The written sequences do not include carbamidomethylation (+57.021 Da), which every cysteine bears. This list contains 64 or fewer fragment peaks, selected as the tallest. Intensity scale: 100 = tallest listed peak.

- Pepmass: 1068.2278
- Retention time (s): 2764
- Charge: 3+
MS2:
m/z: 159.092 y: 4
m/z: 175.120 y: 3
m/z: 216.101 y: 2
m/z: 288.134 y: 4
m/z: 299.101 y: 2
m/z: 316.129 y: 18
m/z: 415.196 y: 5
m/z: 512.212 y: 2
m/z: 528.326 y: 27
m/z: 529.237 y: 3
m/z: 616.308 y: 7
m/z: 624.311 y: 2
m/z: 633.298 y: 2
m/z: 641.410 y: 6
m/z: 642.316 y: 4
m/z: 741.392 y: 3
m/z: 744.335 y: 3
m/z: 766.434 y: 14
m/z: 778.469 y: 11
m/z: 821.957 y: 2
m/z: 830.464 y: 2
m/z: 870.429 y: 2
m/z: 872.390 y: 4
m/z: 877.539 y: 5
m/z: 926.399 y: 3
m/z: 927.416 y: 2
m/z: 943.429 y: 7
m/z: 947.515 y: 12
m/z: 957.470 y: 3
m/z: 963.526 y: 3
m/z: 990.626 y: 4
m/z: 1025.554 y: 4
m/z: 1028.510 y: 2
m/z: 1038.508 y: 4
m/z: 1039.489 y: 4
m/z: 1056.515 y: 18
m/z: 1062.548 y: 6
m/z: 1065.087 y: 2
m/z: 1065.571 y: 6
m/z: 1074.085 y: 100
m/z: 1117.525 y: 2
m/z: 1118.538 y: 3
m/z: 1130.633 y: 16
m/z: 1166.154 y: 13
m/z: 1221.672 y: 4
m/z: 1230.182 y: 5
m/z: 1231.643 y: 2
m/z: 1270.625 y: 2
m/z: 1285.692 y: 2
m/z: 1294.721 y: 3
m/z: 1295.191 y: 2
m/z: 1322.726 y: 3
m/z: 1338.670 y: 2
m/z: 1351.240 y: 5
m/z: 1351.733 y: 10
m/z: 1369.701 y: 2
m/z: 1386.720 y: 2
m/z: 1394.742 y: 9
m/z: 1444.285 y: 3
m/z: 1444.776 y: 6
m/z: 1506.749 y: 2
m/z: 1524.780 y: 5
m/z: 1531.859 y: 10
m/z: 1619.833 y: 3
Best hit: WEVSGGQQALPGVSFQPESEVLVHIPKQR, probability 0.99
Error: +1.4 ppm
Bond coverage: 19 of 28
Fragment annotation: 159.092 [W immonium], 175.120 [y1+], 288.134 [a2+], 316.129 [b2+], 415.196 [b3+], 528.326 [y4+], 616.308 [int PGVSFQ], 641.410 [y5+], 744.335 [b7+], 766.434 [y13++], 778.469 [y6+], 821.957 [y14-NH3++], 830.464 [y14++], 872.390 [b8+], 877.539 [y7+], 926.399 [b9-NH3+], 943.429 [b9+], 947.515 [y16++], 990.626 [y8+], 1025.554 [y18++], 1038.508 [b10-H2O+], 1039.489 [b10-NH3+], 1056.515 [b10+], 1062.548 [p-NH3+++], 1065.087 [y19-H2O++], 1065.571 [y19-NH3++], 1074.085 [y19++], 1130.633 [y20++], 1166.154 [y21++], 1221.672 [y22-NH3++], 1230.182 [y22++], 1285.692 [y23-NH3++], 1322.726 [y24++], 1351.240 [y25++], 1351.733 [y25++ M+1], 1386.720 [b26++], 1394.742 [y26++], 1444.285 [y27++], 1444.776 [y27++ M+1], 1531.859 [y13+]

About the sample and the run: Experimental condition: run type: standard. Spectra were acquired by HCD fragmentation. These are synthetic peptides, not a digest.